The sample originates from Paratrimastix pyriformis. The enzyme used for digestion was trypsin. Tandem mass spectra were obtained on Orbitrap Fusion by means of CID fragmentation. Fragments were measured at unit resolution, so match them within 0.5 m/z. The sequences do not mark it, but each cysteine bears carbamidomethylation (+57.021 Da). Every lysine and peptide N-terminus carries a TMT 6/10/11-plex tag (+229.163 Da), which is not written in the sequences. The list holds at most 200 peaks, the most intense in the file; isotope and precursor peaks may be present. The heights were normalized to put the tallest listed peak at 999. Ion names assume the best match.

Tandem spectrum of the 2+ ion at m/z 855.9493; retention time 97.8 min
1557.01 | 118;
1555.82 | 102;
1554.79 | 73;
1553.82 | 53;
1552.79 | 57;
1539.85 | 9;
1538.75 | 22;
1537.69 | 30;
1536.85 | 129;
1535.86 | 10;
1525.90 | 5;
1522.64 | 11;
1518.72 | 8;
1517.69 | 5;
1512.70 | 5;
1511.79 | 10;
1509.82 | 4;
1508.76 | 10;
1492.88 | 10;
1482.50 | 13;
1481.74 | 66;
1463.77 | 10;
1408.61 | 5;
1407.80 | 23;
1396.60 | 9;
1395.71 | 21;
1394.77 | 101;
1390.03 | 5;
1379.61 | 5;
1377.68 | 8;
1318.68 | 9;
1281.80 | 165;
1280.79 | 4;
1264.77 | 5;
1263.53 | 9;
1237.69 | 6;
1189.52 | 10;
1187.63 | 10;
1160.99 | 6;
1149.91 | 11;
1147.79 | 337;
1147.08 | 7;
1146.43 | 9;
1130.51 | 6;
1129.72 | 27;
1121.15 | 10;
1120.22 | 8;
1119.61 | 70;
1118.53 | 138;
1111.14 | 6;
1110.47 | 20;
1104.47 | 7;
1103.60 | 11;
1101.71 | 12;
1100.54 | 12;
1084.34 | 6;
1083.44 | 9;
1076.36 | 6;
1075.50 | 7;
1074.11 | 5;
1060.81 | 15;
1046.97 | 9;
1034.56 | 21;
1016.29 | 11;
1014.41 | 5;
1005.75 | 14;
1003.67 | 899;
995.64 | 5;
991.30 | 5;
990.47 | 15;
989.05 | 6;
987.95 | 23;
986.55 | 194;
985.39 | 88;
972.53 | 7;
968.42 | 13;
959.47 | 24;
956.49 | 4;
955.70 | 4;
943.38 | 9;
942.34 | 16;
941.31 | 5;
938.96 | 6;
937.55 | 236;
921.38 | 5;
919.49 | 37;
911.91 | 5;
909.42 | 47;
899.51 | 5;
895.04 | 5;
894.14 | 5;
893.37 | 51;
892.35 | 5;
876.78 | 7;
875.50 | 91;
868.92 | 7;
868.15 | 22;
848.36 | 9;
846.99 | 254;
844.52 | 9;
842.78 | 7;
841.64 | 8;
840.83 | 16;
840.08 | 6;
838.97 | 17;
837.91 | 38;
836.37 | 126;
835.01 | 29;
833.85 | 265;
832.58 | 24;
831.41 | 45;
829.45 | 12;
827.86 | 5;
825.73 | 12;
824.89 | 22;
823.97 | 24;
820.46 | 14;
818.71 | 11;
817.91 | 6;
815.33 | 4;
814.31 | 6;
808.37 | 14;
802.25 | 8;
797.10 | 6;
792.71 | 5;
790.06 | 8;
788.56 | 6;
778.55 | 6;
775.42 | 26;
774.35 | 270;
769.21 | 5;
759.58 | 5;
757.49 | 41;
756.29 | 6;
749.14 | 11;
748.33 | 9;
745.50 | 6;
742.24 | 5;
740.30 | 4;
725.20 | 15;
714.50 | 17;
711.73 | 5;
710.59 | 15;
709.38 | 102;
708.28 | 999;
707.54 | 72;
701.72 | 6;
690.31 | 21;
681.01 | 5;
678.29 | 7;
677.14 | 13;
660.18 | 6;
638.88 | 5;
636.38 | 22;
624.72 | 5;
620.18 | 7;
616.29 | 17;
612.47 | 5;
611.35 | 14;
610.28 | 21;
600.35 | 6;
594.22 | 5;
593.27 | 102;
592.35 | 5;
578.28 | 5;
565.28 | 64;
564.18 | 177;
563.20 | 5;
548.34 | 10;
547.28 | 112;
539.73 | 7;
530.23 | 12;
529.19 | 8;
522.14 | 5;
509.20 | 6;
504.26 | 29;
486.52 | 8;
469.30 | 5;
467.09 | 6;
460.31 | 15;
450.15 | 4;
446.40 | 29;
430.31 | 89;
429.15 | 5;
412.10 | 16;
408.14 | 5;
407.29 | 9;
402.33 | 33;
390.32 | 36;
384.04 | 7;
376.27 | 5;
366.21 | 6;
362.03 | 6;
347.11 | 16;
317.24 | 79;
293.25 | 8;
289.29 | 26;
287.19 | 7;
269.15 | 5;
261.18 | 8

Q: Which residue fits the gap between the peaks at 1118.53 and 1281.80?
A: The interval measures 163.27 and matches tyrosine (Y), residue mass 163.06.

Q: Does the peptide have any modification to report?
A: No modification to report.

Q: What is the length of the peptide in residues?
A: Residue count: 12.

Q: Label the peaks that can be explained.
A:
- 564.18: y4
- 774.35: y6
- 875.50: y7
- 1003.67: y8
- 1118.53: y9
- 1281.80: y10
- 1394.77: y11
- 317.24: b1
- 430.31: b2
- 593.27: b3
- 708.28: b4
- 836.37: b5
- 937.55: b6
- 1034.56: b7
- 1147.79: b8
- 1407.80: b10
- 1536.85: b11
- 547.28: y4-NH3
- 757.49: y6-NH3
- 986.55: y8-NH3
- 690.31: b4-H2O
- 919.49: b6-H2O
- 1129.72: b8-H2O
- 289.29: a1
- 402.33: a2
- 846.99: p-H2O(2+)
- 548.34: y4-NH3 isotope
- 594.22: b3 isotope
- 709.38: b4 isotope
- 775.42: y6 isotope
- 1395.71: y11 isotope
- 1408.61: b10 isotope
- 1537.69: b11 isotope

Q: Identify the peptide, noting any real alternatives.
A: SLYDQTPLPYER 0.99

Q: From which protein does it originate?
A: Aconitate hydratase, mitochondrial (PAPYR_5378, A0ABQ8UQ67), residues 11 to 22; number of other genes with the same peptide: 1.

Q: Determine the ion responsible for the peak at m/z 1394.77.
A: The ion y11 gives the peak at m/z 1394.77; it corresponds to the last 11 residues (LYDQTPLPYER), charge 1+.

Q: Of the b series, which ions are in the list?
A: b1, b2, b3, b4, b5, b6, b7, b8, b10 and b11.

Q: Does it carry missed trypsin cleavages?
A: No, none.